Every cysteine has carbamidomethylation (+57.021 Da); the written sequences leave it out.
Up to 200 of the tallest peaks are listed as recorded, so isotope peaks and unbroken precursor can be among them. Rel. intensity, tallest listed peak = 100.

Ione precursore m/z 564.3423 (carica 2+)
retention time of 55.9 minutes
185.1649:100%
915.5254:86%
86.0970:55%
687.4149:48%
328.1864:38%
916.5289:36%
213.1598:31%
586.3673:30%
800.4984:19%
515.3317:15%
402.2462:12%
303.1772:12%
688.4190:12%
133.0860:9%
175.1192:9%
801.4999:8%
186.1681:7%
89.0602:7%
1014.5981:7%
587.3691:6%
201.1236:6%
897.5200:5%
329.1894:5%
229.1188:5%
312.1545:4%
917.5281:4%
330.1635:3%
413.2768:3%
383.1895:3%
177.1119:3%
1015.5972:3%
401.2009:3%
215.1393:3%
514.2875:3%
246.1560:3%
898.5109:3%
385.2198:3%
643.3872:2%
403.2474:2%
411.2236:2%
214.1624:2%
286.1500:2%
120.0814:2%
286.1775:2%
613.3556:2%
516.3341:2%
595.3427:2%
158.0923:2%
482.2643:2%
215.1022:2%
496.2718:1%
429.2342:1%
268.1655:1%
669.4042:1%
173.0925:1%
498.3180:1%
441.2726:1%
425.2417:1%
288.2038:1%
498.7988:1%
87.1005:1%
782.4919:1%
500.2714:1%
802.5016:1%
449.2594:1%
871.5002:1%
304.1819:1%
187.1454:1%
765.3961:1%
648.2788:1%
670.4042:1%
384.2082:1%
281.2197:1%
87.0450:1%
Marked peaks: 175.1192 = y1 +R, 246.1560 = y2 +A, 303.1772 = y3 +G, 402.2462 = y4 +V, 515.3317 = y5 +L, 586.3673 = y6 +A, 687.4149 = y7 +T, 800.4984 = y8 +L, 915.5254 = y9 +D, 1014.5981 = y10 +V, 213.1598 = b2 +LV, 328.1864 = b3 +D, 441.2726 = b4 +L, 613.3556 = b6 +TA, 158.0923 = y1-17, 286.1500 = y3-17, 385.2198 = y4-17, 669.4042 = y7-18, 782.4919 = y8-18, 897.5200 = y9-18, 449.2594 = y9-18^2+, 498.7988 = y10-18^2+, 595.3427 = b6-18, 185.1649 = a2, 413.2768 = a4, 173.0925 = internal-TA, 187.1454 = internal-LT-28, 201.1236 = internal-DL-28, 215.1022 = internal-VD, 215.1393 = internal-LT, 229.1188 = internal-DL, 268.1655 = internal-LTA-18, 286.1775 = internal-LTA, 312.1545 = internal-DLT-18, 330.1635 = internal-DLT, 401.2009 = internal-DLTA, 429.2342 = internal-VDLT, 86.0970 = imm. L/I, 87.1005 = imm. L/I isotope, 186.1681 = a2 isotope, 214.1624 = b2 isotope, 304.1819 = y3 isotope, 329.1894 = b3 isotope, 403.2474 = y4 isotope, 516.3341 = y5 isotope, 587.3691 = y6 isotope, 670.4042 = y7-18 isotope, 688.4190 = y7 isotope, 801.4999 = y8 isotope, 802.5016 = y8 2nd isotope, 916.5289 = y9 isotope, 917.5281 = y9 2nd isotope, 1015.5972 = y10 isotope
Ranking:
#1 LVDLTALVGAR (99%)
Modified residues: none; Formula: C50H90N14O15; Share of listed intensity explained: 93%; Bonds covered: 10 of 10; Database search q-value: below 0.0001; Protein match: Glyceraldehyde-3-phosphate dehydrogenase A (gapA, Q0RH05); Residues: 324-334; Organism: Frankia alni; Measured neutral mass: 1126.670 Da; Residues whose order the peaks leave open: none

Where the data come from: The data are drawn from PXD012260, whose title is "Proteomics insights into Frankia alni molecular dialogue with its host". The biological material was derived from Frankia alni ACN14a. Experimental condition: strain: ACN14a. Proteins were digested with trypsin. MS instrument: Q Exactive.